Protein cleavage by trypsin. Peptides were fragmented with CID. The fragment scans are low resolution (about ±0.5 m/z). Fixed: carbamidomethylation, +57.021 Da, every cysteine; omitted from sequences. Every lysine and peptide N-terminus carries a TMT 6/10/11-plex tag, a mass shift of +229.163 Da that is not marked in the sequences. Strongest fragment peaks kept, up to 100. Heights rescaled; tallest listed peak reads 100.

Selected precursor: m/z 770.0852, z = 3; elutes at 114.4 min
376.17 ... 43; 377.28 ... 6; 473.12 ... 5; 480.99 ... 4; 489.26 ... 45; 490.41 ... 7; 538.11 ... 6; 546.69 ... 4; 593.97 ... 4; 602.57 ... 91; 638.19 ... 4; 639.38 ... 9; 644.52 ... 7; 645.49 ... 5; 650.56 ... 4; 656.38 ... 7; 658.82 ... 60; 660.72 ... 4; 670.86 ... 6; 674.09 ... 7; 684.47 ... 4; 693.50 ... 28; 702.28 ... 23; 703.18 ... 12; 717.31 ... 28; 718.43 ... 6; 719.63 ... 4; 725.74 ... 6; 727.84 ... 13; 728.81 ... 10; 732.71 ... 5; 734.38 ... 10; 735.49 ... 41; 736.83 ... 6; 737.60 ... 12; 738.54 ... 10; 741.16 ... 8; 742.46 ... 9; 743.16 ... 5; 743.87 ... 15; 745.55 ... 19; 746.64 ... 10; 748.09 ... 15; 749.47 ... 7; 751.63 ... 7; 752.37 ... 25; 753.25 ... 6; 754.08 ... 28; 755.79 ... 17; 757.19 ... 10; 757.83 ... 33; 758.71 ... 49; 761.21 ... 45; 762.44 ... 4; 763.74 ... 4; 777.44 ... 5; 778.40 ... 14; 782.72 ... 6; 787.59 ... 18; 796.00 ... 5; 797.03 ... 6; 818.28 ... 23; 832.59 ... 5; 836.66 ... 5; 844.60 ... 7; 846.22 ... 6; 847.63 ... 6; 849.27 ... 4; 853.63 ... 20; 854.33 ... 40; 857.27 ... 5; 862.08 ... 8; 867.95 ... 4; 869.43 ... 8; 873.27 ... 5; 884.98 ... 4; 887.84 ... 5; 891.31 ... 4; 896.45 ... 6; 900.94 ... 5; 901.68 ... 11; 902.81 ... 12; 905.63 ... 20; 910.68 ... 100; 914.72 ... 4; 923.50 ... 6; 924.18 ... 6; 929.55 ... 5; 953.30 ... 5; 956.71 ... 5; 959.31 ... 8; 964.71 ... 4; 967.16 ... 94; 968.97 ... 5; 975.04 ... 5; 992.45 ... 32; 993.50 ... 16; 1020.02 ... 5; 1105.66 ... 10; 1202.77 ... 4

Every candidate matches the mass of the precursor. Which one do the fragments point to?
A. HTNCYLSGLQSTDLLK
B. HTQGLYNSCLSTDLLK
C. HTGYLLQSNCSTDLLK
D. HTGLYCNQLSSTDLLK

Option: D; peptide: HTGLYCNQLSSTDLLK.

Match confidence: very high, 99%
Assigned peaks: y1 = 376.17; y1 iso1 = 377.28; y2 = 489.26; y2 iso1 = 490.41; b8++ or y3 = 602.57; b4 = 638.19; b9++ = 658.82; b10-H2O++ = 693.50; b10++ = 702.28; y4 = 717.31; y4 iso1 = 718.43; y11-H2O++ or b11++ = 745.55; y5 = 818.28; b13++ = 854.33; y6 = 905.63; b14++ = 910.68; b15++ = 967.16; y7 = 992.45; y7 iso1 = 993.50; y8 = 1105.66